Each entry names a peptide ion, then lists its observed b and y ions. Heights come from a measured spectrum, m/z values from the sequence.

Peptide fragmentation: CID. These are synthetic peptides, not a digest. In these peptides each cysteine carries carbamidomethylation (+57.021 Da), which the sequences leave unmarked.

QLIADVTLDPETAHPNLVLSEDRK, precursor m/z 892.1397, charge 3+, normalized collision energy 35
303.214	3	y2
355.234	4	b3
418.241	2	y3
426.271	1	b4
541.298	2	b5
585.828	4	y10²⁺
634.315	2	y5
640.366	4	b6
654.357	5	y11²⁺
689.875	2	y12²⁺
740.399	7	y13²⁺
741.414	4	b7
747.400	4	y6
801.412	1	b15²⁺
804.921	1	y14²⁺
846.468	4	y7
853.447	89	y15²⁺
854.498	96	b8
858.434	1	b16²⁺
910.961	41	y16²⁺
959.552	2	y8
967.503	33	y17²⁺
969.525	10	b9
1018.026	100	y18²⁺
1067.561	45	y19²⁺
1073.595	1	y9
1125.074	40	y20²⁺
1129.089	1	b21²⁺
1160.593	58	y21²⁺
1170.648	7	y10
1186.603	3	b22²⁺
1195.620	1	b11
1217.135	50	y22²⁺
1264.653	3	b23²⁺
1273.677	2	y23²⁺
1307.707	2	y11

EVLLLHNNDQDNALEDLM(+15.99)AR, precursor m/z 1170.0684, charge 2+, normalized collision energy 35
342.202	2	b3
393.191	4	y3
455.286	6	b4
506.276	24	y4
568.370	5	b5
582.272	4	y10²⁺
621.302	20	y5
705.429	21	b6
738.857	2	b13²⁺
750.345	13	y6
760.836	2	y13²⁺
795.400	6	b14²⁺
817.857	5	y14²⁺
819.472	10	b7
859.921	7	b15²⁺
863.429	17	y7
886.387	38	y15²⁺
917.434	2	b16²⁺
933.515	10	b8
934.466	24	y8
942.929	15	y16²⁺
999.471	16	y17²⁺
1047.494	11	b18²⁺
1048.542	100	b9
1056.013	15	y18²⁺
1083.013	7	b19²⁺
1105.547	13	y19²⁺
1176.601	4	b10
1291.628	70	b11
1405.671	7	b12
1406.622	13	y12
1476.708	13	b13
1520.665	13	y13
1589.792	12	b14
1634.708	35	y14
1718.834	9	b15
1771.766	23	y15
1833.861	18	b16
1884.850	4	y16
1946.945	1	b17
1997.935	2	y17

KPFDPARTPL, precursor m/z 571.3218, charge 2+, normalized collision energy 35
226.155	6	b2
229.155	9	y2
327.700	2	y6²⁺
330.202	3	y3
373.223	2	b3
385.214	3	y7²⁺
406.724	2	b7²⁺
457.248	2	b8²⁺
458.748	4	y8²⁺
486.303	2	y4
488.250	50	b4
505.775	50	b9²⁺
507.274	27	y9²⁺
557.341	4	y5
654.393	100	y6
656.340	3	b6
769.420	17	y7
812.441	2	b7
913.489	6	b8
916.489	15	y8
1010.542	1	b9
1013.541	17	y9

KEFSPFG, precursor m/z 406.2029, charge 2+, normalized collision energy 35
223.108	12	y2
258.145	4	b2
295.153	35	b5²⁺
320.160	19	y3
368.687	100	b6²⁺
492.245	16	b4
554.261	5	y5
589.298	57	b5
736.366	19	b6

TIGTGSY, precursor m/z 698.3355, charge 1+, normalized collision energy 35
215.139	1	b2
269.113	5	y2
272.160	2	b3
326.135	6	y3
373.208	13	b4
427.182	14	y4
430.230	8	b5
484.204	100	y5
517.262	20	b6
597.288	2	y6

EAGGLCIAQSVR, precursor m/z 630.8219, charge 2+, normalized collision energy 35
201.087	1	b2
258.108	6	b3
274.187	11	y2
315.130	2	b4
361.219	50	y3
417.219	10	y7²⁺
428.214	12	b5
473.761	6	y8²⁺
489.278	46	y4
502.271	4	y9²⁺
530.782	27	y10²⁺
560.315	99	y5
566.301	9	y11²⁺
588.245	7	b6
673.399	50	y6
701.329	13	b7
772.366	10	b8
833.430	100	y7
900.424	12	b9
946.514	11	y8
987.456	3	b10
1003.535	5	y9
1060.557	8	y10
1086.525	6	b11